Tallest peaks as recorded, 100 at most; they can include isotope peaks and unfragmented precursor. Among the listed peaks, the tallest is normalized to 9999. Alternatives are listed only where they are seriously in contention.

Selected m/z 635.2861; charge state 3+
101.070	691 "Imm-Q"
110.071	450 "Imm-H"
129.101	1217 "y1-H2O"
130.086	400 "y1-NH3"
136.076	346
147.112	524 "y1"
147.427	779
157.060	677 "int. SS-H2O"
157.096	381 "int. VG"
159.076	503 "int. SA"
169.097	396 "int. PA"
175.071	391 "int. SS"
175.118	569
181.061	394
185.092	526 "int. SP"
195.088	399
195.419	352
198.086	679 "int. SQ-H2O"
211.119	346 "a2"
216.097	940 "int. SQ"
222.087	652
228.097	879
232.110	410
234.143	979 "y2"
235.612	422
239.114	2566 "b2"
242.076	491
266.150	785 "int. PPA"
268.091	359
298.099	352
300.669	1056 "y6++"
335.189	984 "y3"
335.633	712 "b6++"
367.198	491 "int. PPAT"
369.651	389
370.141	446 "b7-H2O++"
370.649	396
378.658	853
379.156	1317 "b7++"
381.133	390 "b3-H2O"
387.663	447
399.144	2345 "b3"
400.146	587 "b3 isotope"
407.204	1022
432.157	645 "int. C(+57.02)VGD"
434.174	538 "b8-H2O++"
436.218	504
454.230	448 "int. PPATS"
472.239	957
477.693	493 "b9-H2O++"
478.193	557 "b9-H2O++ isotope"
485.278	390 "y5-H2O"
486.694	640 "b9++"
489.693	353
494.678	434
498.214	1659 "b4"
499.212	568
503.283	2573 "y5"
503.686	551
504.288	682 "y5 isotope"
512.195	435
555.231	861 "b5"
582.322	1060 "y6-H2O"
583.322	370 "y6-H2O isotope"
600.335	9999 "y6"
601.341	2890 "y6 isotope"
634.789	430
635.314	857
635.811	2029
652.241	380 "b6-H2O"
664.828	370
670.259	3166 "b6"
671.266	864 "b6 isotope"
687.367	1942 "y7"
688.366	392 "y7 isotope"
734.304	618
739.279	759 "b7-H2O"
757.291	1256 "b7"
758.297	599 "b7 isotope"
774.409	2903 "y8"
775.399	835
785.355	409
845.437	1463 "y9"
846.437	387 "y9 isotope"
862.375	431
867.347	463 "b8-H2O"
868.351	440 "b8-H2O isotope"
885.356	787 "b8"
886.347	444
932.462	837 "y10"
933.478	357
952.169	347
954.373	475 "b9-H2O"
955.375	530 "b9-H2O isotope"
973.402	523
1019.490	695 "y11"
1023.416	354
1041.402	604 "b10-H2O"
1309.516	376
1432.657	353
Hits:
1) THC(+57.02)VGDSQSSASSPPATSK, 0.99
Mods: carbamidomethylation on C3; Calculated mass: 1902.8378 Da; Precursor error: -0.7 ppm; Residues the ladder does not order: T1-H2, P15-A16

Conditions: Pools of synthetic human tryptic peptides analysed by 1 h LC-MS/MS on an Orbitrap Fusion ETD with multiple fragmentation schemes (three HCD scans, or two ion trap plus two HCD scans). Sample details: run type: standard. Method used for fragmentation: HCD. Source: synthetic peptides.